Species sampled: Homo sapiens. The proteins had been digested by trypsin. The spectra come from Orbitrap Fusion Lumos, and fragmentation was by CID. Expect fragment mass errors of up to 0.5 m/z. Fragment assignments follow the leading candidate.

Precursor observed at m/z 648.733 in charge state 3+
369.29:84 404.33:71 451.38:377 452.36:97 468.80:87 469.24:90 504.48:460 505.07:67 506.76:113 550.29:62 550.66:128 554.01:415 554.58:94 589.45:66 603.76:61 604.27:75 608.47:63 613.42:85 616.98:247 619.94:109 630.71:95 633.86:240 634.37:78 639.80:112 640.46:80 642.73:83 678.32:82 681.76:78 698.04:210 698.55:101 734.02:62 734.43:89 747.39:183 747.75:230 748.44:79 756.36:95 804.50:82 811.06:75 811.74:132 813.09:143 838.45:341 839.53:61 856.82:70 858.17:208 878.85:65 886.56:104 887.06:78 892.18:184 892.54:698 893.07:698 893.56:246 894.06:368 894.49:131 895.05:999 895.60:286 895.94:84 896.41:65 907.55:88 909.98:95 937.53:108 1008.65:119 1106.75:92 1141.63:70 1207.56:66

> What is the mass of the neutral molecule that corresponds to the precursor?
Applying (m/z − 1.00728) × 3 yields 1943.177 Da.

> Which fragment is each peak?
369.29 b1++, 451.38 y1, 452.36 y1 13C, 469.24 y5++ or b3++, 504.48 b4++, 550.66 y2, 554.01 b5++, 604.27 y8++, 633.86 b6++, 678.32 y3, 698.04 b7++, 747.75 b8++, 838.45 y4, 839.53 y4 13C, 937.53 y5, 1008.65 y6, 1106.75 b5, 1207.56 y8

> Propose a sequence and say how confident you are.
[TMTpro]-K[TMTpro]QAAVC[Carbamidomethyl]QVK[TMTpro] (confidence 0.99)